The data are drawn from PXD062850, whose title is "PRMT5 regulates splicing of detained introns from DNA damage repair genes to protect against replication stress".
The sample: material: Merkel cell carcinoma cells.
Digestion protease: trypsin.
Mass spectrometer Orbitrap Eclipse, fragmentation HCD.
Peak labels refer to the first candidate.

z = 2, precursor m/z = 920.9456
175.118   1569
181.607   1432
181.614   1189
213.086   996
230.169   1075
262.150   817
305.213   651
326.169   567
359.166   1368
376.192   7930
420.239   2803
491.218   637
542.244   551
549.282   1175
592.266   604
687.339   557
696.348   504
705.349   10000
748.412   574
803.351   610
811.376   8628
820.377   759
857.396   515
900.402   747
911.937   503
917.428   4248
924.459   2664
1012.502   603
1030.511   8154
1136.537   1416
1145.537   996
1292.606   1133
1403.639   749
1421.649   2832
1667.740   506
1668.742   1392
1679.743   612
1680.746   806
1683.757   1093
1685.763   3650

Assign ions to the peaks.
175.118 -> y1 | 213.086 -> PD internal | 262.150 -> y2 | 305.213 -> cleaved tag | 326.169 -> DIP internal | 359.166 -> y3-17 | 376.192 -> y3 | 420.239 -> b1 | 491.218 -> y4 | 542.244 -> PDLTD internal | 549.282 -> b2 | 592.266 -> y5 | 687.339 -> y6-18 | 696.348 -> b3 | 705.349 -> y6 | 803.351 -> y7-17 | 811.376 -> b4 | 820.377 -> y7 | 900.402 -> y8-17 | 911.937 -> p-18^2 | 917.428 -> y8 | 924.459 -> b5 | 1012.502 -> y9-18 | 1030.511 -> y9 | 1136.537 -> b7 | 1145.537 -> y10 | 1292.606 -> y11 | 1403.639 -> y12-18 | 1421.649 -> y12

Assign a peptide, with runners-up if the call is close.
[TMTpro]-DEFDIPDLTDNSR (0.99)